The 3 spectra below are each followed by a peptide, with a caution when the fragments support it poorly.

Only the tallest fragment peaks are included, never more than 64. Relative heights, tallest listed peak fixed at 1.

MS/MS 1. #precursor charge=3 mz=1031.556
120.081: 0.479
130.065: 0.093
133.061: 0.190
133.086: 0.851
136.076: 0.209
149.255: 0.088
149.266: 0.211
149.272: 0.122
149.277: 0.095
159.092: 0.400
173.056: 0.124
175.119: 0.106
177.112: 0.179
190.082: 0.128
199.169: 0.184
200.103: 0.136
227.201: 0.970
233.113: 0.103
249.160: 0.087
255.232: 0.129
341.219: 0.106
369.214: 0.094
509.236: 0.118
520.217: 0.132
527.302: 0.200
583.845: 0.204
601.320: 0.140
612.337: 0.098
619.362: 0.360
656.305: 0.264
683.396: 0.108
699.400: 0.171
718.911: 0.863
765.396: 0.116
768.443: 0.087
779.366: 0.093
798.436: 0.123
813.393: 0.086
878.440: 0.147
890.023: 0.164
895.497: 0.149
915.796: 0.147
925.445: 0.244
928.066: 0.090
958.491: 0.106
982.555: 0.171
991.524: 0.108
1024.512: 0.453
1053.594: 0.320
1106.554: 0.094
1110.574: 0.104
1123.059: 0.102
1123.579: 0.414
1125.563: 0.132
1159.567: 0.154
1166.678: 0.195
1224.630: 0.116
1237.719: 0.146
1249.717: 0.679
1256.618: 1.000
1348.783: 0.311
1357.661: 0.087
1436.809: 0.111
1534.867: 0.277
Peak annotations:
ion	m/z
y12+	1256.618
immonium F	120.081
b11+	1053.594
internal PPGQEF	656.305
b12+	1166.678
b10+	982.555
y11+	1159.567
b13+	1237.719
y6+	601.320
b8+	798.436
internal PPGQE	509.236
b15+	1436.809
y2+	233.113
b6+	612.337
internal PTAV	369.214
y13+	1357.661
Call: LGLAEQSVLAALAQAVSLTPPGQEFPTAVVD
Posterior probability: 0.90
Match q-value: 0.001; From protein: DNA ligase (Lig1, Q3U4X8); Residues whose order the peaks leave open: L1-Q6, S7-V8, L9-A10, Q14-A15, V16-L18, P21-F25, P26-V29, V30-D31

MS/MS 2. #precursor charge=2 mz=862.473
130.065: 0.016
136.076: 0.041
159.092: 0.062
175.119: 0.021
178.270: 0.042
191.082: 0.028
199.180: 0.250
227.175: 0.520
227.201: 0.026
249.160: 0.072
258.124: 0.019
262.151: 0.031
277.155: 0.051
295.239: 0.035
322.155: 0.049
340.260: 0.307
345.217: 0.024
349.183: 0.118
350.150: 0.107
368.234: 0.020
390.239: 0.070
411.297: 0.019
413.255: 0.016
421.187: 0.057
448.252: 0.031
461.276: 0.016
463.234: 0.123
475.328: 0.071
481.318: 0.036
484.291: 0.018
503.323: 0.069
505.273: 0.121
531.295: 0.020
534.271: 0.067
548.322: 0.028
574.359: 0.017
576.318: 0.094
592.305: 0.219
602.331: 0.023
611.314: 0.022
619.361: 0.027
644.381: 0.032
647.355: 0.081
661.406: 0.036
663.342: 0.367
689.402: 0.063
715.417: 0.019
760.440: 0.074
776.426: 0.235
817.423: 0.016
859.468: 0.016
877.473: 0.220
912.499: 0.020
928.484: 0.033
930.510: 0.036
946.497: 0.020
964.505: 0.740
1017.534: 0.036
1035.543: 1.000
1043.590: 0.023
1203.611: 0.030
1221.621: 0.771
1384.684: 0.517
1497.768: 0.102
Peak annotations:
ion	m/z
y11+	1035.543
y12+	1221.621
y10+	964.505
b2+	227.175
y13+	1384.684
y7+	663.342
b3+	340.260
a2+	199.180
y8+	776.426
y9+	877.473
y6+	592.305
internal IYW	463.234
y5+	505.273
y3+	349.183
internal YW	350.150
y14+	1497.768
internal LIYW	576.318
b6+	760.440
internal IY-CO	249.160
a4+	475.328
internal LIY	390.239
b4+	503.323
internal IYWA	534.271
b5+	689.402
immonium W	159.092
internal YWA	421.187
internal IY	277.155
internal YW-CO	322.155
immonium Y	136.076
a5+	661.406
y11-H2O+	1017.534
b8-H2O+	930.510
y2+	262.151
y4+	448.252
y12-H2O+	1203.611
b9-H2O+	1043.590
y12++	611.314
y1+	175.119
y10-H2O+	946.497
internal WA	258.124
y9-H2O+	859.468
Call: LLIYWASTLASGVSSR
Posterior probability: 0.75

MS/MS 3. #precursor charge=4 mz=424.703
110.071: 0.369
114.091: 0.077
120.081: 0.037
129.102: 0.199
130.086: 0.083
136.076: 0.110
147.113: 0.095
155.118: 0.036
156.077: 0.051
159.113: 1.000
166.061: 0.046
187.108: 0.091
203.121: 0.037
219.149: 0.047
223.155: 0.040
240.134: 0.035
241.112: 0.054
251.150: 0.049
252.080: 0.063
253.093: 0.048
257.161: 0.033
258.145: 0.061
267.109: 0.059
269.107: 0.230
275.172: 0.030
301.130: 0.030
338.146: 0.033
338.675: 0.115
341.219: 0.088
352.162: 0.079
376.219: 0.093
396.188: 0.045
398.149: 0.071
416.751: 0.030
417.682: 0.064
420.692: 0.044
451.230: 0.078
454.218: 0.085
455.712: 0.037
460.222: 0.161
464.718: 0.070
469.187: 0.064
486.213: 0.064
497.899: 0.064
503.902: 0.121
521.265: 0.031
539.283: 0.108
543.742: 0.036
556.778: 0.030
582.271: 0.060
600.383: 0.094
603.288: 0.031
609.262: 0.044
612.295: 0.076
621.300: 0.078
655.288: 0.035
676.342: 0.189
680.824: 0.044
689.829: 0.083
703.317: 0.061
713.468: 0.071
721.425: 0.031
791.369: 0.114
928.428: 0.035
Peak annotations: no ion series assigned
Call: unassigned

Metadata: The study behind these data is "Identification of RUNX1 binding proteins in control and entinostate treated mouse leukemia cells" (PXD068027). This sample is of Mus musculus origin. The study asks which proteins bind the transcription factor RUNX1 in mouse leukemia cells and whether the interactions depend on HDAC1. Mouse CM+ (Cbfb-MYH11) leukemia cells were treated with the HDAC inhibitor entinostat or DMSO for 24 h, and nuclear lysates were immunoprecipitated with anti-RUNX1 antibody for label-free proteomics (four control and five treated replicates). The sample: strain: CM+ leukemia cells (Cbfb+/56M, Mx1-Cre+), mixed C57BL/6;129S background; material: leukemia cells, nuclear lysate; health: acute myeloid leukemia; treatment: entinostat; time: 24 h; extract: anti-RUNX1 immunoprecipitation. Proteolytic enzyme: trypsin. Mass spectrometer Orbitrap Fusion Lumos, fragmentation HCD.